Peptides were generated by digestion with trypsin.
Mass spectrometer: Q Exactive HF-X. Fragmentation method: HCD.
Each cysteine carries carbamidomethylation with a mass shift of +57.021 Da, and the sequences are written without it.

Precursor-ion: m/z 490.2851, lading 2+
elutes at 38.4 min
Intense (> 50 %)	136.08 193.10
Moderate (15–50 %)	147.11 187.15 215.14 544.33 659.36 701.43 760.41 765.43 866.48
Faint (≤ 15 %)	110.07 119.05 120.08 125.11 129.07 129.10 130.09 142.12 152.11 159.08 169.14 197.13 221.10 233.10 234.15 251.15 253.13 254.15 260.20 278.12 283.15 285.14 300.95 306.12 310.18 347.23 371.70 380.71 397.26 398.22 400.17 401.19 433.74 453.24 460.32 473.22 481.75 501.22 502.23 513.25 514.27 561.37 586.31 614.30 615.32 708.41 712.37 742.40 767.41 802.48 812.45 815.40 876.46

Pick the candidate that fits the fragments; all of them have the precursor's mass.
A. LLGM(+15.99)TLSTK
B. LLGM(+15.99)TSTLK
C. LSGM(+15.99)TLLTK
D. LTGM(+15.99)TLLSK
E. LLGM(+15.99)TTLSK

LTGM(+15.99)TLLSK, candidate D.

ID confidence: very high
Explained peaks: 129.10 y1-H2O+ | 130.09 y1-NH3+ | 147.11 y1+ | 187.15 a2+ | 197.13 b2-H2O+ | 215.14 b2+ | 234.15 y2+ | 254.15 b3-H2O+ | 306.12 internal TGM(+15.99) | 347.23 y3+ | 401.19 b4-H2O+ | 433.74 y8++ | 460.32 y4+ | 561.37 y5+ | 701.43 y7-CH4SO+ | 708.41 y6+ | 765.43 y7+ | 802.48 y8-CH4SO+ | 866.48 y8+